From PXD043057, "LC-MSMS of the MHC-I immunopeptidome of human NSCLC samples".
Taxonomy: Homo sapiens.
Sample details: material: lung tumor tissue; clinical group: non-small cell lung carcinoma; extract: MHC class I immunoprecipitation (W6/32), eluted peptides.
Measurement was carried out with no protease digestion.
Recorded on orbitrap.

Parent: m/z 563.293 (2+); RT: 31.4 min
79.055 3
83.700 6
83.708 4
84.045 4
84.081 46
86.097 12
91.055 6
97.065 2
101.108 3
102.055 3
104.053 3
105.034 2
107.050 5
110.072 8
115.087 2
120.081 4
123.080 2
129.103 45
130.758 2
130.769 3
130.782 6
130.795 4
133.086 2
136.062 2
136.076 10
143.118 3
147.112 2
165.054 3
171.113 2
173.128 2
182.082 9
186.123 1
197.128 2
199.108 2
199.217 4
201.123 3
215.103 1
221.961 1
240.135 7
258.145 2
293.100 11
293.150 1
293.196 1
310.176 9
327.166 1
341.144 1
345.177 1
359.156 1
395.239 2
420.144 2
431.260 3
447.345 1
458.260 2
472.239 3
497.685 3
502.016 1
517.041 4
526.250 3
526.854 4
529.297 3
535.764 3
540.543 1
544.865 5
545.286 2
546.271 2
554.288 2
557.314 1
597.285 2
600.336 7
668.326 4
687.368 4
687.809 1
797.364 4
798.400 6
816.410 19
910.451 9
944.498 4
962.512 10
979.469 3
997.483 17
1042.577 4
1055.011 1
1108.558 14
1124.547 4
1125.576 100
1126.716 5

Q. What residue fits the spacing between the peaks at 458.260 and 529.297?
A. The residue matching the gap of 71.037 is alanine (A), residue mass 71.037.

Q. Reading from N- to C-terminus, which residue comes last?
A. Residue: tyrosine (Y).

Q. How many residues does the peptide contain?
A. 10 residues long.

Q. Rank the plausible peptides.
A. KSLEAASEKY
Estimated confidence: 99%

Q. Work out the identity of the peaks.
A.
84.045: E-18 immonium
84.081: K-17 immonium
86.097: L/I immonium
101.108: a1
102.055: E immonium
136.076: Y immonium
182.082: y1
199.108: b2-17
293.150: y2-17
310.176: y2
327.166: internal SEK-18
345.177: internal SEK
359.156: internal EAAS
458.260: b4
526.250: y4
529.297: b5
554.288: precursor-18(2+)
597.285: y5
600.336: b6
668.326: y6
687.368: b7
797.364: y7
798.400: b8-18
816.410: b8
910.451: y8
944.498: b9
979.469: y9-18
997.483: y9
1125.576: precursor